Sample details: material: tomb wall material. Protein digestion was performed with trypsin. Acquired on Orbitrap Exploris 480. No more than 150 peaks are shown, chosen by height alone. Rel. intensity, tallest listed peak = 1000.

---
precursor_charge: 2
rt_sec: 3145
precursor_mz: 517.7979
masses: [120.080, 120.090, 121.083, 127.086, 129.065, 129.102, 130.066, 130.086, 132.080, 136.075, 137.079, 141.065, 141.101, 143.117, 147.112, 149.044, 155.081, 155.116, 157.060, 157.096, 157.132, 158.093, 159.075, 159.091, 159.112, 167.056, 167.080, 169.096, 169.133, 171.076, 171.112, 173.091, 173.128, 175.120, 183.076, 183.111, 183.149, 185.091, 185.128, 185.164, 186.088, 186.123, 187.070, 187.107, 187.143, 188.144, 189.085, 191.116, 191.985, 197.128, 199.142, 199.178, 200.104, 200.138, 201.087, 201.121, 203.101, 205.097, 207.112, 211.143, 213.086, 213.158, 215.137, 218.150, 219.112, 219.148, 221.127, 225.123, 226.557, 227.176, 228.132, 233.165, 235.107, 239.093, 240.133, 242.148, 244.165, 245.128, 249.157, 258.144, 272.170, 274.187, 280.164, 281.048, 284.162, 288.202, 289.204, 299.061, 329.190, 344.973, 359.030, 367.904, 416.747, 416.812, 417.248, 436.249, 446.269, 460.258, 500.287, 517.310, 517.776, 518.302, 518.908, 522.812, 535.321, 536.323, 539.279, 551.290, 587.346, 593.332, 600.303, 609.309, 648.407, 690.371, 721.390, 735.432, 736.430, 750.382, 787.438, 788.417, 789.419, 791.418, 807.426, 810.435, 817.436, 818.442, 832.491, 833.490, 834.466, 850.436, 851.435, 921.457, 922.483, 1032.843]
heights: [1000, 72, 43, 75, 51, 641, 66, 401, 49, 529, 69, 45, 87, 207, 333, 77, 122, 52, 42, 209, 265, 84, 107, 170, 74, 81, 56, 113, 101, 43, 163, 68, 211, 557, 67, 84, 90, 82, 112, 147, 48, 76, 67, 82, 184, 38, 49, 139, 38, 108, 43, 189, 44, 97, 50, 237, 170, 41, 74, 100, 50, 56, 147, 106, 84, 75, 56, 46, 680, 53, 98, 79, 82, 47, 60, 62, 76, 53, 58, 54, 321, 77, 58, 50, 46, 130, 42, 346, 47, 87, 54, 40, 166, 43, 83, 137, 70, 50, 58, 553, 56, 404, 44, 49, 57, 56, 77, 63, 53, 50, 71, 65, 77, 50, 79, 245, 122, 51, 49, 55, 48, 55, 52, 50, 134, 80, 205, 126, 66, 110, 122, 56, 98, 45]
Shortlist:
* TTPSIVAFAK (0.99)
Modified residues: none
Elemental formula: C48H79N11O14
Intensity explained: 28%
Backbone bonds with an ion: 7 of 9
Residues whose order the peaks leave open: A7-F8
Peak assignments: 120.080 (imm F); 121.083 (imm F iso1); 129.102 (y1-H2O); 130.086 (y1-NH3); 147.112 (y1); 185.091 (b2-H2O); 200.138 (y2-H2O); 201.121 (y2-NH3); 203.101 (b2); 218.150 (y2); 416.747 (y8(2+)); 417.248 (y8(2+) iso1); 436.249 (y4); 535.321 (y5); 648.407 (y6); 735.432 (y7); 736.430 (y7 iso1); 817.436 (b8); 818.442 (b8 iso1); 832.491 (y8); 833.490 (y8 iso1)